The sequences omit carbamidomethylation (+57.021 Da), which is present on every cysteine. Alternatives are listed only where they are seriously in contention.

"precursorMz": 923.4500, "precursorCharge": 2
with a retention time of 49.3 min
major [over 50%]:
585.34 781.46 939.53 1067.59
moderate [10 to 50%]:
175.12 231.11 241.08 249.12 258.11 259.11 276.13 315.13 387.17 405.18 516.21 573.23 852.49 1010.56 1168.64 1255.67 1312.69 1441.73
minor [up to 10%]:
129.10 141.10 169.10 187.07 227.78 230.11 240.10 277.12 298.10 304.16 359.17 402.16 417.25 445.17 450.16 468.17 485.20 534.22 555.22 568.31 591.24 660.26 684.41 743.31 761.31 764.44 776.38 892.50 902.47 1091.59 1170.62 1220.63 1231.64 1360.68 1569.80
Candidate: EFQEGSTGASAPVPALER
Reliability: 99%
Modified residues: none | Precursor error: -2.7 ppm | Explained intensity: 89% | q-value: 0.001 | Organism: Myxococcus xanthus | Order not fixed by the main ion series: E1-F2, P14-A15
Peak annotations: y1 = 175.12, y2 = 304.16, y3 = 417.25, y5 = 585.34, y6 = 684.41, y7 = 781.46, y8 = 852.49, y9 = 939.53, y10 = 1010.56, y11 = 1067.59, y12 = 1168.64, y13 = 1255.67, y14 = 1312.69, y15 = 1441.73, b2 = 277.12, b3 = 405.18, b4 = 534.22, b5 = 591.24, y5-NH3 = 568.31, y7-NH3 = 764.44, b2-H2O = 259.11, b3-H2O = 387.17, b4-H2O = 516.21, b5-H2O = 573.23, b6-H2O = 660.26, b7-H2O = 761.31, a2 = 249.12, internal AP-CO = 141.10, internal AP = 169.10, internal EG = 187.07, internal TGA = 230.11, internal QE-H2O = 240.10, internal QE = 258.11, internal FQ = 276.13, internal QEG = 315.13, internal QEGS = 402.16

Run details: The specimen is from Myxococcus xanthus DK 1622. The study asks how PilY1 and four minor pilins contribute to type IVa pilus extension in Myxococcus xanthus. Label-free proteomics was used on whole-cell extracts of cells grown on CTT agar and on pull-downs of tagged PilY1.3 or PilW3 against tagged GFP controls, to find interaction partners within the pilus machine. Proteolytic enzyme: trypsin. The instrument used was Q Exactive.